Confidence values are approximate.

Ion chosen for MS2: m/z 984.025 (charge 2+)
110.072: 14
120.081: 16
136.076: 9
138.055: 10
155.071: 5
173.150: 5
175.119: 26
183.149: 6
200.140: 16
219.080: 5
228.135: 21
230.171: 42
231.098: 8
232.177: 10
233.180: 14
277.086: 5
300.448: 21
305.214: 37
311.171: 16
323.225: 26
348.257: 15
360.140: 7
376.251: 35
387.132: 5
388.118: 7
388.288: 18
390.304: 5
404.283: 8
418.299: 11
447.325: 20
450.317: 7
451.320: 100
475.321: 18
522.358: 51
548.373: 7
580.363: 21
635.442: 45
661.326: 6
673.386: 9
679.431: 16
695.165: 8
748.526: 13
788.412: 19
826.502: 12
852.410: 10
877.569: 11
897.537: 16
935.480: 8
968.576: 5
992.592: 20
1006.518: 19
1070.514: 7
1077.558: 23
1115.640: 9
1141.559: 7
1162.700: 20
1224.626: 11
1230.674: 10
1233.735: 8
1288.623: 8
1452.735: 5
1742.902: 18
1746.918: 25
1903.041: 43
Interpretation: [+304.2071]-AVM[+15.9949]DDFAAFVEK[+304.2071]
ID confidence: almost certain, 99%
Calculated mass: 1966.0367 Da | Explained intensity: 43% | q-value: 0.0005 | Species: Homo sapiens | Residues the ladder does not order: M3-D4
Ion assignments: 120.08 (imm. F) | 305.21 (intact tag) | 348.26 (a_1) | 376.25 (b_1) | 447.33 (a_2) | 451.32 (y_1) | 475.32 (b_2) | 580.36 (y_2) | 673.39 (b_4-CH4SO) | 679.43 (y_3) | 788.41 (b_5-CH4SO) | 826.50 (y_4) | 852.41 (b_5) | 897.54 (y_5) | 935.48 (b_6-CH4SO) | 968.58 (y_6) | 1006.52 (b_7-CH4SO) | 1070.51 (b_7) | 1077.56 (b_8-CH4SO) | 1115.64 (y_7) | 1141.56 (b_8) | 1224.63 (b_9-CH4SO) | 1230.67 (y_8) | 1288.62 (b_9) | 1452.74 (b_11-CH4SO)

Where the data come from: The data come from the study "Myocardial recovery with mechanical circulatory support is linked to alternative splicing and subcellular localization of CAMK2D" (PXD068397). Species of origin: Homo sapiens. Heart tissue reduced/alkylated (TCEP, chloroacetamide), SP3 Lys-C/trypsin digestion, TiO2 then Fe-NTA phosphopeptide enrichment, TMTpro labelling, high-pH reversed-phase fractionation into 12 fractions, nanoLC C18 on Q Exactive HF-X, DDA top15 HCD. The peptides result from digestion with trypsin. Instrument for these spectra: Q Exactive HF-X. Multiply charged fragments may be listed at their singly charged m/z, since the data were charge-deconvoluted.